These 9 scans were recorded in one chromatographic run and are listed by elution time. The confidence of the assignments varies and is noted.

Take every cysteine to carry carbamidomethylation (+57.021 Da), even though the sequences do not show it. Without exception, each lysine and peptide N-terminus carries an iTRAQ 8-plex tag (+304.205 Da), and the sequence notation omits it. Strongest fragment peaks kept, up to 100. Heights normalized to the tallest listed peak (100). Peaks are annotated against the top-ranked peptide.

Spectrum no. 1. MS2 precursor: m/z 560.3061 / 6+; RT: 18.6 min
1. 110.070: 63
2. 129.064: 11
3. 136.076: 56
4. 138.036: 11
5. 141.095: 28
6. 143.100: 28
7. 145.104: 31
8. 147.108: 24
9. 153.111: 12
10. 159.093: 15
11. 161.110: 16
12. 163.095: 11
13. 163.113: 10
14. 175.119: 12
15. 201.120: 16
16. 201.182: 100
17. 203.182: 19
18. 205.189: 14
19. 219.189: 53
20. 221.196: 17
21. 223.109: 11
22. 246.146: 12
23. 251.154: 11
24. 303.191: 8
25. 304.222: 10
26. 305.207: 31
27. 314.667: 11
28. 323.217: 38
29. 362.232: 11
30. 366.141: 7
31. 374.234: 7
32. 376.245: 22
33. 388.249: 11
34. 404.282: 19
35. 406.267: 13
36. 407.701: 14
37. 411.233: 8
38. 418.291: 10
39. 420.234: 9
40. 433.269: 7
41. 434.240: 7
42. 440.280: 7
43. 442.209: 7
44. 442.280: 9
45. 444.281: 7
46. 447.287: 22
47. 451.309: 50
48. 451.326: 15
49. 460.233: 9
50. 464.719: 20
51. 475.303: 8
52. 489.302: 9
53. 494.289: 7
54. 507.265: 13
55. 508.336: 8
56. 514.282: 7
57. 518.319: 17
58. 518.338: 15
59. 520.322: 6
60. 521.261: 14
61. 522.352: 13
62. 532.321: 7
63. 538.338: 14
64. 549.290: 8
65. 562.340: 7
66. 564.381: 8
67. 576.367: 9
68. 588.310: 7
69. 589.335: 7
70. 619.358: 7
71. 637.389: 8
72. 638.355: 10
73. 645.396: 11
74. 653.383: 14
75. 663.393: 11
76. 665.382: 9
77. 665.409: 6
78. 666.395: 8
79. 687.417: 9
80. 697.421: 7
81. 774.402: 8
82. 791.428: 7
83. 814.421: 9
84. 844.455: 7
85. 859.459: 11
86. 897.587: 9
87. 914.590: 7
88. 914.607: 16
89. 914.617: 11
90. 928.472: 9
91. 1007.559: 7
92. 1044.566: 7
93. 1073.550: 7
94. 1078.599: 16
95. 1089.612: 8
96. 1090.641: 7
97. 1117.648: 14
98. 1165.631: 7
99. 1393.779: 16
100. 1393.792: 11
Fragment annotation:
451.326,y1 +K
1007.559,y6
1078.599,y7 +A
589.335,y8++ +V
442.280,b1 +H
314.667,b3++ +AD
407.701,b5++ +AD
464.719,b6++ +N
521.261,b7++ +I
859.459,y14-NH3++
110.070,imm(H)
Call: HADADNILVIQQGQATVTVAN(+0.98)GNNRK
Confidence: toss-up
Competing matches: HADADNILVIQQGQATVTVANGNN(+0.98)RK [long shot]
The doubt is over which residue is modified.
Neutral mass: 3355.793 Da

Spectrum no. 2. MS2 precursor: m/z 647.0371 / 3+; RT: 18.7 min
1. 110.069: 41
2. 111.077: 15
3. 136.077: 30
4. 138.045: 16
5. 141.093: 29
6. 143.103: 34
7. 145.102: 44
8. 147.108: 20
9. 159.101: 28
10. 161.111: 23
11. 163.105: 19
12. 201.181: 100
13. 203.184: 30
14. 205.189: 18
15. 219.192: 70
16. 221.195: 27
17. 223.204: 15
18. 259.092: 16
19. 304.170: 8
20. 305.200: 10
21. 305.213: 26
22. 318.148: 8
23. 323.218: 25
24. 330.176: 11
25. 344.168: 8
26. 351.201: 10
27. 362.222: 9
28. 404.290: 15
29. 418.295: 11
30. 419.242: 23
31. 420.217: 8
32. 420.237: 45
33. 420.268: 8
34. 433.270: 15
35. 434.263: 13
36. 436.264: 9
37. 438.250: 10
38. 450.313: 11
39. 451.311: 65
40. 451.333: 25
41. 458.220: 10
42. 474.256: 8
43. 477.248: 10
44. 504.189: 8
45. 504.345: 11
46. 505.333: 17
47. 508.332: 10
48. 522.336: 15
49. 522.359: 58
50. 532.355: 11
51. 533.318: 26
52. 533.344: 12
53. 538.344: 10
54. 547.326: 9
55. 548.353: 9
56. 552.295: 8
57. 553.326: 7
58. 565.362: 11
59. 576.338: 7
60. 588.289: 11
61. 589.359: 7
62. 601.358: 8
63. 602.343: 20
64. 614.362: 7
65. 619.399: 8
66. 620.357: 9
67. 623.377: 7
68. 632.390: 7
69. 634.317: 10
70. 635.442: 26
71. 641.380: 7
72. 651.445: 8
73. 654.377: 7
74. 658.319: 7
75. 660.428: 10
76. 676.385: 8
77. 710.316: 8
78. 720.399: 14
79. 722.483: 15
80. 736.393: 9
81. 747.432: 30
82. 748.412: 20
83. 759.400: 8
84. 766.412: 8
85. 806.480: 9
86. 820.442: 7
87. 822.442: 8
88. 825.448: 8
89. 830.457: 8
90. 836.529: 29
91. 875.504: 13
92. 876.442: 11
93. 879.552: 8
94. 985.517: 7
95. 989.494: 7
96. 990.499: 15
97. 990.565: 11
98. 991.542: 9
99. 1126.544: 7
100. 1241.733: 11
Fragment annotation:
451.311,y1 +K
522.359,y2 +A
635.442,y3 +L
722.483,y4 +S
836.529,y5 +N
420.237,b1 +N(+0.98)
533.318,b2 +L
620.357,b3 +S
748.412,b4 +Q
990.499,b6 +QN
504.345,y2-H2O
602.343,b3-H2O
505.333,a2
305.213,intact tag
Call: N(+0.98)LSQQNLNSLAK
Confidence: near certain
Chemical formula: C69[13C]14H143N23[15N]2O27 | Error: -5.2 ppm | Share of listed intensity explained: 23% | Bonds covered: 10 of 11 | Neutral mass: 1938.089 Da

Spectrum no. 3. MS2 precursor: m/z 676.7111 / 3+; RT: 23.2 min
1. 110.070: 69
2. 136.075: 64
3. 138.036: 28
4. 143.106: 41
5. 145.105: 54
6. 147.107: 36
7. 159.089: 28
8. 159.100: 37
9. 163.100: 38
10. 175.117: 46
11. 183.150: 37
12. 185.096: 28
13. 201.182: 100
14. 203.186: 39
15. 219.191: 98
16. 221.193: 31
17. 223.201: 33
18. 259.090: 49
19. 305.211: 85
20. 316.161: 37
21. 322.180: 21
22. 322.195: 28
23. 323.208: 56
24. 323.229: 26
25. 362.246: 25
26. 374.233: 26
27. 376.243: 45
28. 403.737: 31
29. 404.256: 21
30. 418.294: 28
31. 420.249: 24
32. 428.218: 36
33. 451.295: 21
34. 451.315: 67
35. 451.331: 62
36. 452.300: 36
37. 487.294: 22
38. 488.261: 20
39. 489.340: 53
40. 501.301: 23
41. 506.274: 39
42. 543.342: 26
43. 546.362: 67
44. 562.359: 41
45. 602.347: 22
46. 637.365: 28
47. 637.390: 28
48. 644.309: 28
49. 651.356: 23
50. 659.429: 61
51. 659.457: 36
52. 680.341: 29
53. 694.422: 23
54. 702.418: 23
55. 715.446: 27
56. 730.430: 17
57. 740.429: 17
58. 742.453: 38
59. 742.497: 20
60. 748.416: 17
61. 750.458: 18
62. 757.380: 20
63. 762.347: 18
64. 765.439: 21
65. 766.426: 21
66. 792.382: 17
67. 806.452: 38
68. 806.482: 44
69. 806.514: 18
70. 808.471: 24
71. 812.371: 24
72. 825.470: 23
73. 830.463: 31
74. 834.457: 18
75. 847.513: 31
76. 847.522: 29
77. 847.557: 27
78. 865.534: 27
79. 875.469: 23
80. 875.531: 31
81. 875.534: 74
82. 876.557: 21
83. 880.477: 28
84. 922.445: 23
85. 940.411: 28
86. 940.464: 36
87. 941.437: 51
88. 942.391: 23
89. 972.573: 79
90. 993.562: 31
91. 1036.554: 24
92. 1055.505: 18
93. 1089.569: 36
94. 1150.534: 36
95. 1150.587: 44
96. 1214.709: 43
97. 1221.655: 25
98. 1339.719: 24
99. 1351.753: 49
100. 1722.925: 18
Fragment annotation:
451.315,y1 +K
637.390,y3 +GE
765.439,y4 +Q
880.477,y5 +D
993.562,y6 +I
1221.655,y8 +PM
489.340,b2 +AI
546.362,b3 +G
659.429,b4 +L
806.482,b5 +M(+15.99)
562.359,y2-H2O
748.416,y4-NH3
Call: AIGLM(+15.99)PMIDQGEK with an M+1 precursor
Confidence: near certain
Chemical formula: C74[13C]14H151N21[15N]2O26S2 | Share of listed intensity explained: 14% | Bonds covered: 9 of 12 | Neutral mass: 2027.111 Da (M+1 peak)

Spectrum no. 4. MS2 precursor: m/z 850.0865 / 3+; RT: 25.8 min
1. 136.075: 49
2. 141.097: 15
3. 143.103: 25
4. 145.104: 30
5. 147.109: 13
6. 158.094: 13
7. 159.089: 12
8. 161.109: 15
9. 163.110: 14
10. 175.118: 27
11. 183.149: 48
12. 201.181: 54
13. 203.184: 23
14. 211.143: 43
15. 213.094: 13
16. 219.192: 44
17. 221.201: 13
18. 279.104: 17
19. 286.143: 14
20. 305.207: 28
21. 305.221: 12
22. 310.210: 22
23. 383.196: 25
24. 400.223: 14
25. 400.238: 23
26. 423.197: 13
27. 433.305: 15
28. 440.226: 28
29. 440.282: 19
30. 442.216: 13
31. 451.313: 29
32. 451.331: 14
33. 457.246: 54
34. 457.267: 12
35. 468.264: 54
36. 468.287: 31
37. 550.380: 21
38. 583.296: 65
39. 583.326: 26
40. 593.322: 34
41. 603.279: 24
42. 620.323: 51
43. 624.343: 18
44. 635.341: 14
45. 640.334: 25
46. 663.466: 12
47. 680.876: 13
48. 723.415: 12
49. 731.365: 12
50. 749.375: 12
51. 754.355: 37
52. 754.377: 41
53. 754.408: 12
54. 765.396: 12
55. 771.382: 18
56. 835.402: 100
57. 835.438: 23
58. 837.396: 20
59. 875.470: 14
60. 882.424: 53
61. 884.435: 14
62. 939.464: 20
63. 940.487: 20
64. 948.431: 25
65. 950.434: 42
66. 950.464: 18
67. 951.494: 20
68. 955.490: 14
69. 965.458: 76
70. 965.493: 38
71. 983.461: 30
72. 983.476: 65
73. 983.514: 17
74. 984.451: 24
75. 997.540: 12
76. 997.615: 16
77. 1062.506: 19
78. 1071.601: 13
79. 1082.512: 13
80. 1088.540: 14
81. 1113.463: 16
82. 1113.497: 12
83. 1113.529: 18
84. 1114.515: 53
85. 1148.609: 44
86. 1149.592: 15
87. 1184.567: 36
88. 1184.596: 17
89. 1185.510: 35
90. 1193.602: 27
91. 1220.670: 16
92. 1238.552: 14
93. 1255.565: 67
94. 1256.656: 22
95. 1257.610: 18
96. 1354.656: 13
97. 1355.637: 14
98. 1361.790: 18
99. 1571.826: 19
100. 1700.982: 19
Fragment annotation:
175.118,y1 +R
400.223,y3 +PQ
457.246,y4 +G
620.323,y5 +Y
835.402,y7 +SQ
950.434,y8 +D
1113.497,y9 +Y
1255.565,y11 +AA
1354.656,y12 +V
583.296,b2 +YN(+0.98)
640.334,b3 +G
754.377,b4 +N
882.424,b5 +Q
983.476,b6 +T
1193.602,b8 +PL
158.094,y1-NH3
440.226,y4-NH3
603.279,y5-NH3
1238.552,y11-NH3
965.458,b6-H2O
1062.506,b7-H2O
440.282,a1
310.210,int. PLV
136.075,imm(Y)
Call: YN(+0.98)GNQTPLVAAYDSQYGPQR with an M+1 precursor
Confidence: very likely
Chemical formula: C105[13C]7H167N30[15N]O37 | Share of listed intensity explained: 36% | Bonds covered: 14 of 19 | From protein: Cupin type-1 domain-containing protein (Ahy_B02g058604, A0A445AEY9) | Organism: Arachis hypogaea | Neutral mass: 2547.238 Da (M+1 peak)

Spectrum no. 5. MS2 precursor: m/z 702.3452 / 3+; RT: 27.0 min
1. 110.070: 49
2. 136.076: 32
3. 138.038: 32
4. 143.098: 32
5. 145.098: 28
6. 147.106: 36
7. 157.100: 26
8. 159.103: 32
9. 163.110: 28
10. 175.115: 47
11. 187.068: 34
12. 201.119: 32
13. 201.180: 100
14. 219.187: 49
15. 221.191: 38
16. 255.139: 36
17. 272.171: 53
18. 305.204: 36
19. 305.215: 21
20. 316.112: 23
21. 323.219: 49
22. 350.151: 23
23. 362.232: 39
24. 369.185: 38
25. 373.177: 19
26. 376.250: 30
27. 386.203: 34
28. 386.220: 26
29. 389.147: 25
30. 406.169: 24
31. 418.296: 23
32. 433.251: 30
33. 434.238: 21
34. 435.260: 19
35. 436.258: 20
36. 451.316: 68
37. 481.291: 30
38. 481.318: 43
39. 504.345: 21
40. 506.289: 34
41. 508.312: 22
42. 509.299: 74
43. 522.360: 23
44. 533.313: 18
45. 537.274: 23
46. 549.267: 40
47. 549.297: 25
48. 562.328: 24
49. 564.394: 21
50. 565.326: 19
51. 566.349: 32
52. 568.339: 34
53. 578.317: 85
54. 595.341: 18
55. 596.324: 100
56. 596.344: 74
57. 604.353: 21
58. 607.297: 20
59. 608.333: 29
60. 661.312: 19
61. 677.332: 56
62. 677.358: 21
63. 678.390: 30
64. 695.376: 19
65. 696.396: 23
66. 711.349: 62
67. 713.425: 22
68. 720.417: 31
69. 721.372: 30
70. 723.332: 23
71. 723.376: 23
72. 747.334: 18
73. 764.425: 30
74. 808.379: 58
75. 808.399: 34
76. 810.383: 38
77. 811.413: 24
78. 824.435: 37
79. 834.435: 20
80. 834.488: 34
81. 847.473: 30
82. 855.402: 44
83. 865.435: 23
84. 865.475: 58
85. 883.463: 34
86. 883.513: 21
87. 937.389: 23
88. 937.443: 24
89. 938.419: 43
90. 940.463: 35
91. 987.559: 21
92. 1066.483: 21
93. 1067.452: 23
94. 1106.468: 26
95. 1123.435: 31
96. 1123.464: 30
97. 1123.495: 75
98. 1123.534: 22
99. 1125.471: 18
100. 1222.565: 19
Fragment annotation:
272.171,y2 +PR
386.220,y3 +N
549.267,y4 +Y
677.332,y5 +Q
808.379,y6 +M
1066.483,y8 +EE
1123.495,y9 +G
1222.565,y10 +V
362.232,b1 +G
509.299,b2 +F
596.344,b3 +S
369.185,y3-NH3
1106.468,y9-NH3
578.317,b3-H2O
764.425,b5-H2O
865.475,b6-H2O
568.339,a3
316.112,int. GEE
389.147,int. EMQ
136.076,imm(Y)
305.215,intact tag
Call: GFSVSTVGEEMQYNPR
Confidence: very likely
Chemical formula: C84[13C]7H141N24[15N]O30S | Error: -3.1 ppm | Share of listed intensity explained: 27% | Bonds covered: 11 of 15 | Neutral mass: 2104.014 Da

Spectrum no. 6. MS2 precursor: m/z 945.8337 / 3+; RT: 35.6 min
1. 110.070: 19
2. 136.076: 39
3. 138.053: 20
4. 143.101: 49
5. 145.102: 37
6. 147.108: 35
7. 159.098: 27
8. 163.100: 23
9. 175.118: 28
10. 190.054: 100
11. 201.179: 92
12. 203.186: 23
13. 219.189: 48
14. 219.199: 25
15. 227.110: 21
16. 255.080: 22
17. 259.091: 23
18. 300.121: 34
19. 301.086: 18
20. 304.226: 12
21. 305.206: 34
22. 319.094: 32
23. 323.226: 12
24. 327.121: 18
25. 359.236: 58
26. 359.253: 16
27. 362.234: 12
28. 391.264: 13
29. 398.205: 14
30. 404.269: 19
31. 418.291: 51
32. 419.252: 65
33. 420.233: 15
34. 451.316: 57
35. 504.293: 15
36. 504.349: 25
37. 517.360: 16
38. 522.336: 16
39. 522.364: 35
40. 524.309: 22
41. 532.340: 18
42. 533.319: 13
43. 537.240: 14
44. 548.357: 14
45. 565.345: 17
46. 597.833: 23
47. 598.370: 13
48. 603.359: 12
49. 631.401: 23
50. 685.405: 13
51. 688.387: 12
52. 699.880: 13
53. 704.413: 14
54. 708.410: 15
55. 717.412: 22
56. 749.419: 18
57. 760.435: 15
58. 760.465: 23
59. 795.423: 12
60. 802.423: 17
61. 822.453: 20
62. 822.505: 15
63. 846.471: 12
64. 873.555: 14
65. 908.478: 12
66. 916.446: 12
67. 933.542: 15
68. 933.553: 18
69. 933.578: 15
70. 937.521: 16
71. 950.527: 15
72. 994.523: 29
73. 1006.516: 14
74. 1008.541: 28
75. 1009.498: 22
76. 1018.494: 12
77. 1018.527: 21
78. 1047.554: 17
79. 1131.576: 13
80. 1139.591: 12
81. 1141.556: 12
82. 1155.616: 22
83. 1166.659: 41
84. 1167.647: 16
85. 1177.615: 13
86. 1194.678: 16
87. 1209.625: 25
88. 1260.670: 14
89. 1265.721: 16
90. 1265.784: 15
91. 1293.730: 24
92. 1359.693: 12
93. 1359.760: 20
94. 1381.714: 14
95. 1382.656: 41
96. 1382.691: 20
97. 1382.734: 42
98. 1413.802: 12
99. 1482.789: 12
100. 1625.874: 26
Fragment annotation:
451.316,y1 +K
522.364,y2 +A
937.521,y5 +N(+0.98)NW
994.523,y6 +G
1209.625,y9 +SGA
418.291,b1 +I
933.542,b5
1194.678,b7 +NF
597.833,b7++
1293.730,b8 +V
749.419,b10++ +FG
1625.874,b11 +Q
504.349,y2-H2O
1177.615,b7-NH3
1166.659,a7
Call: IFRPDNFVFGQSGAGN(+0.98)NWAK with an M+1 precursor
Confidence: toss-up
Neutral mass: 2834.479 Da (M+1 peak)

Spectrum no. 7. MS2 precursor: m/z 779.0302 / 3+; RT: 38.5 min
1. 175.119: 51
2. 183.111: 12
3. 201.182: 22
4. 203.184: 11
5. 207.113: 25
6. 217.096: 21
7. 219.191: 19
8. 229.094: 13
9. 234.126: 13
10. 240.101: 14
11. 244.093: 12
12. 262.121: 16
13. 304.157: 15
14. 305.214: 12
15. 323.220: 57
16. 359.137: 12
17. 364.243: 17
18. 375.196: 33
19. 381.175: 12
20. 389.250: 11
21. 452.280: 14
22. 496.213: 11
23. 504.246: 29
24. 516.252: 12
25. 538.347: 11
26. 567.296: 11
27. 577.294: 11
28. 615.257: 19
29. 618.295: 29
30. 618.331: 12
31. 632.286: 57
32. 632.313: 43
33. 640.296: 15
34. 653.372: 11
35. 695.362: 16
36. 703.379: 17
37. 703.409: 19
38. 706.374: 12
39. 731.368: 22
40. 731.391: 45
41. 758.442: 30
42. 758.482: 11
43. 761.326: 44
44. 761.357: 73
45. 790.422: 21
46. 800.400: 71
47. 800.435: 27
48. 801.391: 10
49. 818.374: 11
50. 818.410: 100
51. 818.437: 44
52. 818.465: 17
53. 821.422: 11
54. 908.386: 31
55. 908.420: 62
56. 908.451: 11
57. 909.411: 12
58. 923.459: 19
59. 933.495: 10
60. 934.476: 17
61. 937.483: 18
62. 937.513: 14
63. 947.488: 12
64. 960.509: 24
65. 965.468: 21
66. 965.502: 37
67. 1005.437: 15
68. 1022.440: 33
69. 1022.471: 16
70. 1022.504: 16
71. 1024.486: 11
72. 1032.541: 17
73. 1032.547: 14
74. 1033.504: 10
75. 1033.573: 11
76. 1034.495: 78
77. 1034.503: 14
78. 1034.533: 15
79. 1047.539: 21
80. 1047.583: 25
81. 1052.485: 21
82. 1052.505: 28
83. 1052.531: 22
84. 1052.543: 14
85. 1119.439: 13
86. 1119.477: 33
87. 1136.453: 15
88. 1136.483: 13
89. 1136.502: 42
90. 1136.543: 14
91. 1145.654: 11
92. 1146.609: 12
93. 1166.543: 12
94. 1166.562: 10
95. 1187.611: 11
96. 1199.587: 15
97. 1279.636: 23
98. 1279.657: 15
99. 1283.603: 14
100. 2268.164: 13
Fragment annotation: nothing assigned
Call: no confident match
Neutral mass: 2334.069 Da

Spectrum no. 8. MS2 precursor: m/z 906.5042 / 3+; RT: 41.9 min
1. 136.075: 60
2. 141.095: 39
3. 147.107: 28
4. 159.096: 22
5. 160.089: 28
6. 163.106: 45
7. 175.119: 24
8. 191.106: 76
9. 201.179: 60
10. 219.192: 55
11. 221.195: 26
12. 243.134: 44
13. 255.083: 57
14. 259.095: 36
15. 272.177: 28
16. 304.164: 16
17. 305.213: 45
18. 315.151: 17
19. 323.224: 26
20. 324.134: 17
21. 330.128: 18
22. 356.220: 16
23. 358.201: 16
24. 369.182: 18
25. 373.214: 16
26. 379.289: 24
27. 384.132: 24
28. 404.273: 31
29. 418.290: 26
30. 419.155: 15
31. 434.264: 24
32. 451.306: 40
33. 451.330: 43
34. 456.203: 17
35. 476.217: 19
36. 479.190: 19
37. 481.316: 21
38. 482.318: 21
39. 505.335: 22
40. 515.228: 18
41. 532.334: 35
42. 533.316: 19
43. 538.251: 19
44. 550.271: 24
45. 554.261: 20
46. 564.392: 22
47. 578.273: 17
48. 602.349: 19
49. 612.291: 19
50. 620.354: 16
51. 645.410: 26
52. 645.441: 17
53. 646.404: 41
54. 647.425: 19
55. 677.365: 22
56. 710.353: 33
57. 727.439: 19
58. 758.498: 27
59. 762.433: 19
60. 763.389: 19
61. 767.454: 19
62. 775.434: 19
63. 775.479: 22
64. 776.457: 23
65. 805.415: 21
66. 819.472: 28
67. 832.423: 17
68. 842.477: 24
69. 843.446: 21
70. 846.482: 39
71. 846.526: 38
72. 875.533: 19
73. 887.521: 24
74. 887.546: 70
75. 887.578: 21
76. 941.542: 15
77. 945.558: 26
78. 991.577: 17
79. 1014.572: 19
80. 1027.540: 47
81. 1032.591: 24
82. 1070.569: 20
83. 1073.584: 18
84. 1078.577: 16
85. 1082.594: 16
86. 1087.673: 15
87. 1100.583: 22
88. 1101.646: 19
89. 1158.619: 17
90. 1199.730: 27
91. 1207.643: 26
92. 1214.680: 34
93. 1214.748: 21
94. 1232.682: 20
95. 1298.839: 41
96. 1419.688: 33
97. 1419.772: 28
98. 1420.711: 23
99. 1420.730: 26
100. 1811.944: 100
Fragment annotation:
727.439,y3 +EFK
941.542,y5 +VN(+0.98)
1078.577,y6 +H
1207.643,y7 +E
1419.688,y9 +PD
710.353,y9++
404.273,b1 +V
532.334,b2 +Q
645.410,b3 +L
758.498,b4 +L
887.546,b5 +E
1199.730,b8 +IAQ
305.213,intact tag
Call: VQLLEIAQVPDEHVN(+0.98)EFK
Confidence: toss-up
Neutral mass: 2716.491 Da

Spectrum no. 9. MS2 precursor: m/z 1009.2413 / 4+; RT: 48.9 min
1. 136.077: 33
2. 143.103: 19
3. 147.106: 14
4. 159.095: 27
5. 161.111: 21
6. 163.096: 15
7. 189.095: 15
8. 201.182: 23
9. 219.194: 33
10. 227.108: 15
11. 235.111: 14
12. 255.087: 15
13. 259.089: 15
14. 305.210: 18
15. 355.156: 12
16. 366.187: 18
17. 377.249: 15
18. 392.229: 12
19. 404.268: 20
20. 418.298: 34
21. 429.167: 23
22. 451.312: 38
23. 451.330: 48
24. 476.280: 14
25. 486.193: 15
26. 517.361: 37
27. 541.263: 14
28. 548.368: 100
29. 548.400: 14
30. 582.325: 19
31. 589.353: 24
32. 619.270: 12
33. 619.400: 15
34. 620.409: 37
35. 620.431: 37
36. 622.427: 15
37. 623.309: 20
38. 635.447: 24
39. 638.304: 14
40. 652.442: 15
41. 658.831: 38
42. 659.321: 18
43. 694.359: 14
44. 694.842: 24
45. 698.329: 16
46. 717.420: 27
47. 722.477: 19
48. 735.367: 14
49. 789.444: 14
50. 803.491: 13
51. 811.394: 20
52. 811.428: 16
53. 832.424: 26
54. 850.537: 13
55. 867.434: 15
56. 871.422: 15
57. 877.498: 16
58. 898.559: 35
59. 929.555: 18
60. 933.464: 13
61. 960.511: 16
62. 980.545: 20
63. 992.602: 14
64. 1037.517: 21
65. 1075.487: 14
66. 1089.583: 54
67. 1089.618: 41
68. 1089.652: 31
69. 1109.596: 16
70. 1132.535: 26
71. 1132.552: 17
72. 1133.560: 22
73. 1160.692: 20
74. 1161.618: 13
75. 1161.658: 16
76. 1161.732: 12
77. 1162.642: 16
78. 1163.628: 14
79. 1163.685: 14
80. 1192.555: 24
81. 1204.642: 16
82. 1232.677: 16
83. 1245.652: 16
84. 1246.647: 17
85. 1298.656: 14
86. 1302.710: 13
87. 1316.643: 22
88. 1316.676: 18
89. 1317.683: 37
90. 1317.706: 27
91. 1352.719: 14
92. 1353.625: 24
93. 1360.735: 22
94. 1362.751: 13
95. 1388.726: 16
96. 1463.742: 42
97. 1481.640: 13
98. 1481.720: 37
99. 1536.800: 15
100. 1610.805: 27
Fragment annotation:
722.477,y4
850.537,y5 +Q
476.280,b2 +GN
980.545,b6
1109.596,b7 +E
1481.720,b10 +DEQ
136.077,imm(Y)
Call: GNLYLDEDEQPEMQLGN(+0.98)GYSTYVDFQATVK
Confidence: likely
Competing matches: GNLYLDEDEQPEMQLGNGYSTYVDFQATVK with an M+1 precursor [long shot]
A deamidated peptide is hard to tell from a heavier isotope of the unmodified one.
Neutral mass: 4032.936 Da

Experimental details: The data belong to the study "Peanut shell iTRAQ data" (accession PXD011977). Source species: Arachis hypogaea. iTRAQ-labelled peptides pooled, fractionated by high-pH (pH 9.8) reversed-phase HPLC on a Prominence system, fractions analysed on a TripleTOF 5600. Sample conditions: run type: fraction series; material: shell; extract: high-pH reversed-phase peptide fraction; itraq channels: mixed treatment conditions. Protease used: trypsin. MS/MS acquired on TripleTOF 5600.